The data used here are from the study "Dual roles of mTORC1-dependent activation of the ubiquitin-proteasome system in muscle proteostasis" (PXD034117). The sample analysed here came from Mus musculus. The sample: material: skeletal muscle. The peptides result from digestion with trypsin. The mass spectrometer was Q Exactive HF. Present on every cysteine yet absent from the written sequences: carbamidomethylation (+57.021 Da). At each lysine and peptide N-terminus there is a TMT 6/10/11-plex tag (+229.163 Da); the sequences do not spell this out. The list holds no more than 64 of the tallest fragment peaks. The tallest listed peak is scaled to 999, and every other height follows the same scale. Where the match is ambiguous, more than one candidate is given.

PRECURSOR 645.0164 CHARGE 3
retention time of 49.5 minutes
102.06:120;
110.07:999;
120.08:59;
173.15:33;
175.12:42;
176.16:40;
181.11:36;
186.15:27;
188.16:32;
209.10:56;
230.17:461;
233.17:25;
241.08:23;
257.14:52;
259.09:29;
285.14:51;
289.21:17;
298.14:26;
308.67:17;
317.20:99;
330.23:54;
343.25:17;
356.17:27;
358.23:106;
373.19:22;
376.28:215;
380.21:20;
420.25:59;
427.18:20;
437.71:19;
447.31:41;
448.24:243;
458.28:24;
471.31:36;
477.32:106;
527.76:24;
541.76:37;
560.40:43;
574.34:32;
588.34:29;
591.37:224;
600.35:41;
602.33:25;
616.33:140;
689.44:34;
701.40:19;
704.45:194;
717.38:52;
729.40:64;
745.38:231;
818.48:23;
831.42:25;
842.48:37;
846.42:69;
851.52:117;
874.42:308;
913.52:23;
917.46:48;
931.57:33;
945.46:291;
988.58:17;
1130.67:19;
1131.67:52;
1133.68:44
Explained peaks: [(376.28, "y1"), (477.32, "y2"), (591.37, "y3"), (704.45, "y4"), (851.52, "y5"), (988.58, "y6"), (317.20, "b1"), (448.24, "b2"), (616.33, "b4"), (745.38, "b5"), (874.42, "b6"), (945.46, "b7"), (541.76, "b8(2+)"), (574.34, "y3-17"), (289.21, "a1"), (420.25, "a2"), (588.34, "a4"), (717.38, "a5"), (846.42, "a6"), (917.46, "a7"), (181.11, "internal AH-28"), (209.10, "internal AH"), (241.08, "internal EE-18"), (257.14, "internal HF-28"), (259.09, "internal EE"), (285.14, "internal HF"), (298.14, "internal PAE"), (356.17, "internal AHF"), (427.18, "internal PAEE"), (102.06, "imm E"), (110.07, "imm H"), (120.08, "imm F"), (230.17, "tag ion")]
Sequence: SMPAEEAHFINTK [0.99]
Modified residues: only the fixed ones | Chemical formula: C80[13C]8H139N19[15N]2O25S | Precursor error: +4.8 ppm | Share of listed intensity explained: 81% | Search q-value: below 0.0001 | From protein: Obscurin (Obscn, A2AAJ9) | Observed mass: 1932.027 Da
Another precursor seems to contribute: GALALEEK (2+), giving b2 358.23, b3 471.31, y5 818.48, b7 913.52, y6 931.57